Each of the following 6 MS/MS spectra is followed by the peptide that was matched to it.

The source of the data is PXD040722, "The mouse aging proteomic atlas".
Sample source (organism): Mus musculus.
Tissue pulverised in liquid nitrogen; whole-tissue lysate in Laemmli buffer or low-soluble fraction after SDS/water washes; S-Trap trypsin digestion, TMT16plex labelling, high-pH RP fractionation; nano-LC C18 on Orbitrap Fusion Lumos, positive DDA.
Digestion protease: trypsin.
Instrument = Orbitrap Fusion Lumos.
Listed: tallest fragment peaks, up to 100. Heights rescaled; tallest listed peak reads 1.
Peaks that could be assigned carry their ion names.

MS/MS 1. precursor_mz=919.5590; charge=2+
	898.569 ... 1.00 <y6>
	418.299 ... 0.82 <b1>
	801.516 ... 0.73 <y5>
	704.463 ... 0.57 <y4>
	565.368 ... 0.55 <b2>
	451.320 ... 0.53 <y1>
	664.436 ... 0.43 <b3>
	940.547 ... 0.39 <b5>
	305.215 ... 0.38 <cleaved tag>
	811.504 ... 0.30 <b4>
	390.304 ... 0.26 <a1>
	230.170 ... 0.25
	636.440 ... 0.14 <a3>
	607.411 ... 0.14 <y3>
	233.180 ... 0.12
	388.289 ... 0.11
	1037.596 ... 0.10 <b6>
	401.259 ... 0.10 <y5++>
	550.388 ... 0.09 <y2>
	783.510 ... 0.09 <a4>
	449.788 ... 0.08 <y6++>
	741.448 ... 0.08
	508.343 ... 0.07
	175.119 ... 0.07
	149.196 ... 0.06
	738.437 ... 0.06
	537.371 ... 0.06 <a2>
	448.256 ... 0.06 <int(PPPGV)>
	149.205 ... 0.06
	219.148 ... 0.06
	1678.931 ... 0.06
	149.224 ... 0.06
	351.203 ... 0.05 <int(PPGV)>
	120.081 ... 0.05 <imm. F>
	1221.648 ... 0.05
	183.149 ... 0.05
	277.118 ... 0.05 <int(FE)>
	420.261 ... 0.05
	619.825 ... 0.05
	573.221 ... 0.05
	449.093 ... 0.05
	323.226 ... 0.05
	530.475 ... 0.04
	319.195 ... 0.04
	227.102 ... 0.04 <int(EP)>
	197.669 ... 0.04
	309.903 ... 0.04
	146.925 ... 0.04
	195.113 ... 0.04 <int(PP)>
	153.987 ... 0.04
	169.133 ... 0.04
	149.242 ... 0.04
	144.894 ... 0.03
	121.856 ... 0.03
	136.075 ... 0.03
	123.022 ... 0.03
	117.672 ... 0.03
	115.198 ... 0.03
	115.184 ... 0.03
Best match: (+304.21)-IFVFEPPPGVK(+304.21) (0.99)
Error: +1.9 ppm
Backbone bonds with an ion: 10 of 10
Source protein: Cytoplasmic dynein 1 heavy chain 1 (Dync1h1, Q9JHU4)
Measured neutral mass: 1837.103 Da

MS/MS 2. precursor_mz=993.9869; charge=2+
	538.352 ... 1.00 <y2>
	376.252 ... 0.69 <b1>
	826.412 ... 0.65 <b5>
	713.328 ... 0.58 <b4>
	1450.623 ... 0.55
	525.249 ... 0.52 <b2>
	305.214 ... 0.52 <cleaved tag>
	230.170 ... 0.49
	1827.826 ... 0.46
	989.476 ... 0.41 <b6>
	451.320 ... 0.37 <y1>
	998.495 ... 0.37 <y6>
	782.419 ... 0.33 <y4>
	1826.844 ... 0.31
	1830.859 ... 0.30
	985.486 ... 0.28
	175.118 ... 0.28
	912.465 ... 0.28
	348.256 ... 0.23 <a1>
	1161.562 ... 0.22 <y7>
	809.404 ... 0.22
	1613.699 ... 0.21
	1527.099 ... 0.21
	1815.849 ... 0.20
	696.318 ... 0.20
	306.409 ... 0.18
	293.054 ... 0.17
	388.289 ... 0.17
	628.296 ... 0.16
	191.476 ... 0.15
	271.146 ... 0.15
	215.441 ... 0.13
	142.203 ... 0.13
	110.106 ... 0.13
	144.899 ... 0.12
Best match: [+304.2071]-AC[+45.9877]TSLYSEEDSK[+304.2071] (0.90)
Source protein: Acetyl-CoA carboxylase 2 (Acacb, E9Q4Z2)
Measured neutral mass: 1985.959 Da

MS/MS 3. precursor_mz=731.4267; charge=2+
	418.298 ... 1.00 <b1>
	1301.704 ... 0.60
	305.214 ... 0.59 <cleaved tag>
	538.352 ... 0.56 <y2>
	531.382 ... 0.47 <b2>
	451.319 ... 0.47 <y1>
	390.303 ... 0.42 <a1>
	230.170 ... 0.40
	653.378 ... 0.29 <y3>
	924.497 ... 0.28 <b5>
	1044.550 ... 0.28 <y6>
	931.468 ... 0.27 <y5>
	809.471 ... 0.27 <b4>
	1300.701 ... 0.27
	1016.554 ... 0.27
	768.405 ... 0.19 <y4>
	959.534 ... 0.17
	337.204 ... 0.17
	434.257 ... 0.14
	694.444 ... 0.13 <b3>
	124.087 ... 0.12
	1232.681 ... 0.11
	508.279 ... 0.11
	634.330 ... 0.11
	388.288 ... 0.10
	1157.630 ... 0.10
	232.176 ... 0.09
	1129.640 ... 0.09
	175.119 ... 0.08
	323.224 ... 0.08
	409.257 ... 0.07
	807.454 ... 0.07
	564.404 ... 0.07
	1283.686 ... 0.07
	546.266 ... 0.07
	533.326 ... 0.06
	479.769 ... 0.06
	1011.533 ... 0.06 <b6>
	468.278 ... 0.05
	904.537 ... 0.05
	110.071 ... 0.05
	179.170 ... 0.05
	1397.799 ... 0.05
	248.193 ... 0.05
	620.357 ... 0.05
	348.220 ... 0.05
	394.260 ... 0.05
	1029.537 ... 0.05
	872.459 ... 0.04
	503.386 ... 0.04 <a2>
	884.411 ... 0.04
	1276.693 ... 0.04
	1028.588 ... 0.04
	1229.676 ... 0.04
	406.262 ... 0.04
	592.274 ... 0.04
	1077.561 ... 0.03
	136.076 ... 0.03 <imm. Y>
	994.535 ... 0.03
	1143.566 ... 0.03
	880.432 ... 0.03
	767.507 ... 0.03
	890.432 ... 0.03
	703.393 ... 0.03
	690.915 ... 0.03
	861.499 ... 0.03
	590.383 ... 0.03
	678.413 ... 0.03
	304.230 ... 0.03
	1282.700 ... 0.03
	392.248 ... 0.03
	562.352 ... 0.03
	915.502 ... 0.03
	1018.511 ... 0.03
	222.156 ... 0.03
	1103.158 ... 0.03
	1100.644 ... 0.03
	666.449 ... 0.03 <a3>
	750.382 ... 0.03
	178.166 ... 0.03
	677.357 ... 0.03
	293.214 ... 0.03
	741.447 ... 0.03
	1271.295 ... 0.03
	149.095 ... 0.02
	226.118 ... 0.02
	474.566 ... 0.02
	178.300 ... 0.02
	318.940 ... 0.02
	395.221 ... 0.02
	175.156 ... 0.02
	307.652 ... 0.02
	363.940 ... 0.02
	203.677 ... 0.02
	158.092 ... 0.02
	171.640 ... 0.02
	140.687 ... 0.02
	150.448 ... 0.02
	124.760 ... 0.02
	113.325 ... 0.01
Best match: (+304.21)-IIYDDSK(+304.21) (0.99)
Error: +1.1 ppm
Backbone bonds with an ion: 6 of 6
Source protein: Guanylate cyclase soluble subunit beta-1 (Gucy1b1, O54865)
Measured neutral mass: 1460.839 Da

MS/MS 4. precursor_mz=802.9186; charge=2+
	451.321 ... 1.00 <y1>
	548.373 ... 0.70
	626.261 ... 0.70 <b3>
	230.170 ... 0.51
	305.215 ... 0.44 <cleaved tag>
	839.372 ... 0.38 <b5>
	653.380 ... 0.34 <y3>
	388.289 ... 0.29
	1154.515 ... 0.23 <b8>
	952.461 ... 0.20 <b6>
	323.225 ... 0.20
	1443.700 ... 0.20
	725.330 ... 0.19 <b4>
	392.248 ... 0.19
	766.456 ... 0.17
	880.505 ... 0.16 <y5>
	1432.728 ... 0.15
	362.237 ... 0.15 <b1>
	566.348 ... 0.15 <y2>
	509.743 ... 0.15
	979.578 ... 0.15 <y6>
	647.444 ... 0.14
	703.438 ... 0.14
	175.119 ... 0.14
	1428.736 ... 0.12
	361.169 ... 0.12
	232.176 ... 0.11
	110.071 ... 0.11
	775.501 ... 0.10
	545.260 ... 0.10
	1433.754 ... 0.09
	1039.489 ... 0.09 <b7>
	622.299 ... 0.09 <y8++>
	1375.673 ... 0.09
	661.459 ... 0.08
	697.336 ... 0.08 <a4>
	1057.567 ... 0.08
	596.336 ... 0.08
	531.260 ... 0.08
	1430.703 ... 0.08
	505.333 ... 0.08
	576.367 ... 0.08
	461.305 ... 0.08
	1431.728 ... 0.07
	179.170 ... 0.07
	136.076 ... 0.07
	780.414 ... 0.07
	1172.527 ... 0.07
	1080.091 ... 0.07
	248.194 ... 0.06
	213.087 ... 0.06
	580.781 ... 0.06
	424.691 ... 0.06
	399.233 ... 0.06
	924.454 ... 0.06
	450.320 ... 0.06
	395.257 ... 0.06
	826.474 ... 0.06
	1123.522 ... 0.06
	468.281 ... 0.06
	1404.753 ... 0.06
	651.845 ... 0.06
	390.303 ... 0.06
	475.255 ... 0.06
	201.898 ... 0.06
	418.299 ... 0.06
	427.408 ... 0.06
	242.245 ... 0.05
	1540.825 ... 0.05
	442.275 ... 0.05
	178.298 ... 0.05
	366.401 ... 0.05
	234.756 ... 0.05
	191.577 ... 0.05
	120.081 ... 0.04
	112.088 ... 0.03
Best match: [+304.2071]-GC[+45.9877]DVNLSDK[+304.2071] (0.90)
Source protein: Protein TANC1 (Tanc1, Q0VGY8)
Measured neutral mass: 1603.823 Da

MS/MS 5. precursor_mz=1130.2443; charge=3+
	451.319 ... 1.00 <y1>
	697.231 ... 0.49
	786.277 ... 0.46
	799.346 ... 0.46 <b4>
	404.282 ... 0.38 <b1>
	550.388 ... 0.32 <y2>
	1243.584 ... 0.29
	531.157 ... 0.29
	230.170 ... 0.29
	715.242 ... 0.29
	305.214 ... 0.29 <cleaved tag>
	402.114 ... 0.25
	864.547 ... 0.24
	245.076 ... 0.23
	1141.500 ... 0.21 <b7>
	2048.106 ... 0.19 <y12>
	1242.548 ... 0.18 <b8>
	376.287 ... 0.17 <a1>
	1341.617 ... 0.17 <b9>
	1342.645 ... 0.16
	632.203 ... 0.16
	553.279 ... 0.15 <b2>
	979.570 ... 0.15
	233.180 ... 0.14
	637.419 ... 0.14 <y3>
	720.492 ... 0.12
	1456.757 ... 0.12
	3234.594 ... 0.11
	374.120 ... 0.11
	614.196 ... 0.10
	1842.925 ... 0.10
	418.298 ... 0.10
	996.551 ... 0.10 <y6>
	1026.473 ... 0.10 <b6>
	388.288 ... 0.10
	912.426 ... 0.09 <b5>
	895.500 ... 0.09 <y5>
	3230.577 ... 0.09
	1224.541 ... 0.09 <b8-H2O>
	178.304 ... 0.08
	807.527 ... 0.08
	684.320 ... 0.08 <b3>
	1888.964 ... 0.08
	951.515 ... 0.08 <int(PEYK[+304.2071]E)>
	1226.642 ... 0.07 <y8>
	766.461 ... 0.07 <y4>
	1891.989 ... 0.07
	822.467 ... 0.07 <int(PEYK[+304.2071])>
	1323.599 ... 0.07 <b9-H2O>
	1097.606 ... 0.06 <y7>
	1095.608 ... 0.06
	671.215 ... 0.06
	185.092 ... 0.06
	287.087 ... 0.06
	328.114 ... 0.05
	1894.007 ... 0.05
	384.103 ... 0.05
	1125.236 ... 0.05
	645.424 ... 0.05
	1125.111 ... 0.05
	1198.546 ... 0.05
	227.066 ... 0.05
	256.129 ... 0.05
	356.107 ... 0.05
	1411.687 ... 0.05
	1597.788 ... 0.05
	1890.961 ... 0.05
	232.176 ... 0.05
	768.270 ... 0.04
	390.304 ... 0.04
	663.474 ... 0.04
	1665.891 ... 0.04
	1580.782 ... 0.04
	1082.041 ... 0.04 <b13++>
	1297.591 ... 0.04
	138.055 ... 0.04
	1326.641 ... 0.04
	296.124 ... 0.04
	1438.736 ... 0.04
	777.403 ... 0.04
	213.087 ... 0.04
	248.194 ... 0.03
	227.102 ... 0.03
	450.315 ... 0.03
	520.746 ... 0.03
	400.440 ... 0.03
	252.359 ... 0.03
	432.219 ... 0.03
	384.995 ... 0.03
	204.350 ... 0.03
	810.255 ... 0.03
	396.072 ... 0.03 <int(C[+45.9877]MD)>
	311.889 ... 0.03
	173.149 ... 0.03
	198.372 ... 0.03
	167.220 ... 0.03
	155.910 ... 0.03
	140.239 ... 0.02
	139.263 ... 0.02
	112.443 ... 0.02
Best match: [+304.2071]-VC[+45.9877]MDLNDTVPEYK[+304.2071]ETTEESVK[+304.2071] (0.90)
Measured neutral mass: 3387.711 Da

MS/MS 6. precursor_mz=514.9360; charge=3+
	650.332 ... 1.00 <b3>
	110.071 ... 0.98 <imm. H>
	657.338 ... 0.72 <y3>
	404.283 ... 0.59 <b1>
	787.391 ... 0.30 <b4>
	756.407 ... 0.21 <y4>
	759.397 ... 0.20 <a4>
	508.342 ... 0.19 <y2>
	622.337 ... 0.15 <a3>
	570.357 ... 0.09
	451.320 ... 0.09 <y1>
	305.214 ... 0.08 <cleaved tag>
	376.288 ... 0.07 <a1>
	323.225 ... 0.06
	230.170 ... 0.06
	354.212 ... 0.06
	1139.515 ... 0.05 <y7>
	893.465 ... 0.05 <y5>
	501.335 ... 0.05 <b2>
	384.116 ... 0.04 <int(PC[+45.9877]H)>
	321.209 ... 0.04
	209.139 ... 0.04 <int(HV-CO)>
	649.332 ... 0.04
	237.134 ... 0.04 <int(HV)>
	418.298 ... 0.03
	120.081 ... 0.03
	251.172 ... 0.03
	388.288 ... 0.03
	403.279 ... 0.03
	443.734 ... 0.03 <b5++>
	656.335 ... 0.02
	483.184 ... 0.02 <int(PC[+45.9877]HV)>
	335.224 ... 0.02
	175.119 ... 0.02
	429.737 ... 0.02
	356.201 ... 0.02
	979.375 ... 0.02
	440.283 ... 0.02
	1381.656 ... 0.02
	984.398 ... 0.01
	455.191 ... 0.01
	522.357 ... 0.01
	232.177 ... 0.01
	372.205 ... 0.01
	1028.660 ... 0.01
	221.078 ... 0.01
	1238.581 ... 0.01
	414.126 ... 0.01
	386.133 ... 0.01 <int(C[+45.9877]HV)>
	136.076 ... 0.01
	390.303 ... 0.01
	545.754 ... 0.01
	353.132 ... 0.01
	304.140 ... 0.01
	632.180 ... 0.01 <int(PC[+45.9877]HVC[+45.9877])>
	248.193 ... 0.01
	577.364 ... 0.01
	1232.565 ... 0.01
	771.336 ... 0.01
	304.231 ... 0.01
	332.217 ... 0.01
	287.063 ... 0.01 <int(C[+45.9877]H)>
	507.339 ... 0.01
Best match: [+304.2071]-VPC[+45.9877]HVC[+45.9877]GK[+304.2071] (0.90)
Source protein: Myc-associated zinc finger protein (Maz, P56671)
Measured neutral mass: 1541.786 Da